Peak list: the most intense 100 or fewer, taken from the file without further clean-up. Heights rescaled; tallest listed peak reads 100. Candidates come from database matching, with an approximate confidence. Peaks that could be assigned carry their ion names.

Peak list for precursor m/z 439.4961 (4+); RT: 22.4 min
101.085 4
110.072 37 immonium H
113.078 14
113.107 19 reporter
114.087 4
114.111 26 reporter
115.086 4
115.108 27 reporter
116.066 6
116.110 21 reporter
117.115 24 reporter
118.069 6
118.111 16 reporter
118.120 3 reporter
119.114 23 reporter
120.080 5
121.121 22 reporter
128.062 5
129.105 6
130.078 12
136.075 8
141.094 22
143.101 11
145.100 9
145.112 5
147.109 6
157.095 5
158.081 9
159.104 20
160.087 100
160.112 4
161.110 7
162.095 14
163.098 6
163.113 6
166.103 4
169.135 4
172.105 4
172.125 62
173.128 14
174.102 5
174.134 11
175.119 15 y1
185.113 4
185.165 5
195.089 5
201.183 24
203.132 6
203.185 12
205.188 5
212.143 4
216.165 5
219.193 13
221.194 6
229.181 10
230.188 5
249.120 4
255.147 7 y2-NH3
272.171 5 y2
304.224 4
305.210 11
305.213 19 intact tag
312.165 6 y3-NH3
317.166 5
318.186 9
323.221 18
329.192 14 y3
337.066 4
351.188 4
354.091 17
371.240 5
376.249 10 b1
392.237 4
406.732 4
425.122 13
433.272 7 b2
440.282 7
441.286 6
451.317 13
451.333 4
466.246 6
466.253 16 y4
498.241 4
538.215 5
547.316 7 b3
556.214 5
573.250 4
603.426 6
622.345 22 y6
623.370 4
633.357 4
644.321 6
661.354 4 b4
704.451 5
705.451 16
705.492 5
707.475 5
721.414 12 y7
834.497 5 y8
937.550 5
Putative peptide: [iTRAQ8plex]-AGNNM[Oxidation]LLVGVHGPR
Probability: 99%
Modified residues: an iTRAQ 8-plex tag on the N-terminus and oxidation on M5; Molecular formula: C68[13C]7H127N24[15N]O21S; Precursor error: -0.6 ppm; Explained intensity: 34%; Protein match: Filamin-A (Flna, Q8BTM8); Position in protein: 2585-2598; Species: Mus musculus; Order not fixed by the main ion series: M5-L6, G9-V10

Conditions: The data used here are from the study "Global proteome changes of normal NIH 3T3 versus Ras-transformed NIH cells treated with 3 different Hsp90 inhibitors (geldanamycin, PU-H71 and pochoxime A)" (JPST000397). The sample material stems from Mus musculus. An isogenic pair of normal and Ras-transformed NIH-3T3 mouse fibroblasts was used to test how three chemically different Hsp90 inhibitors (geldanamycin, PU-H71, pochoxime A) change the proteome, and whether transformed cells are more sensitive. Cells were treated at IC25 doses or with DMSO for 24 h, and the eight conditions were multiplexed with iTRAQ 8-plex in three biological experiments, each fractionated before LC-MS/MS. The sample: material: cultured fibroblast cells; time: 24 h treatment; medium: DMEM with 10% fetal bovine serum; mixed in run: normal NIH-3T3 and Ras-transformed NIH-3T3 cells treated with vehicle (DMSO), geldanamycin, PU-H71 or pochoxime A. Digestion of the proteins employed trypsin. MS used: TripleTOF 5600.